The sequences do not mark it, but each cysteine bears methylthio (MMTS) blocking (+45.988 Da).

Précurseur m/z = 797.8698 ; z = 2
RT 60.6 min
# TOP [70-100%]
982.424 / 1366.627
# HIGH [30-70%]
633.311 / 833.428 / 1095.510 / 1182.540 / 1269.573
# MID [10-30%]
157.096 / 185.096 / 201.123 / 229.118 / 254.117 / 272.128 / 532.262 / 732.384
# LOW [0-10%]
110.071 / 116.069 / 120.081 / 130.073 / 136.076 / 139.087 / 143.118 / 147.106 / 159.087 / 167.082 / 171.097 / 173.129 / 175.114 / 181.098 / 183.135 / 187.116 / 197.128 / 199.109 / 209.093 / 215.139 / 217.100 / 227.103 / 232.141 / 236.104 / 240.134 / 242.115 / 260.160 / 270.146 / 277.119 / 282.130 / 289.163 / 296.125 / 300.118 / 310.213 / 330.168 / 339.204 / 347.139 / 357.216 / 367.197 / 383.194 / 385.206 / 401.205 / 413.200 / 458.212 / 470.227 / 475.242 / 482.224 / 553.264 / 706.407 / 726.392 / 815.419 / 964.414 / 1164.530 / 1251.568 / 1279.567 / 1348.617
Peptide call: VEPSSLCTVTGWGGR (99%)
Modifications: only the fixed ones
Calculated monoisotopic mass: 1593.7279 Da
Precursor error: -1.8 ppm
Explained intensity: 70%
Backbone bonds with an ion: 12 of 14
Order not fixed by the main ion series: V1-E2, G14-R15
What each peak is: 199.11 -> internal-EP-CO, 201.12 -> a_2+, 209.09 -> internal-EP-H2O, 227.10 -> internal-EP, 229.12 -> b_2+, 232.14 -> y_2+, 289.16 -> y_3+, 385.21 -> a_4+, 413.20 -> b_4+, 458.21 -> y_4-NH3+, 475.24 -> y_4+, 482.22 -> b_5-H2O+, 532.26 -> y_5+, 633.31 -> y_6+, 732.38 -> y_7+, 815.42 -> y_8-H2O+, 833.43 -> y_8+, 964.41 -> y_9-H2O+, 982.42 -> y_9+, 1095.51 -> y_10+, 1164.53 -> y_11-H2O+, 1182.54 -> y_11+, 1251.57 -> y_12-H2O+, 1269.57 -> y_12+, 1348.62 -> y_13-H2O+, 1366.63 -> y_13+

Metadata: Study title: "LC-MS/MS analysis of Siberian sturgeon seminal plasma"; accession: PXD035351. The origin of the sample is Acipenser baerii. Recorded for this sample: material: seminal plasma; treatment: LH-RH injection. The protease here was trypsin. The mass spectrometer was Orbitrap Exploris 480.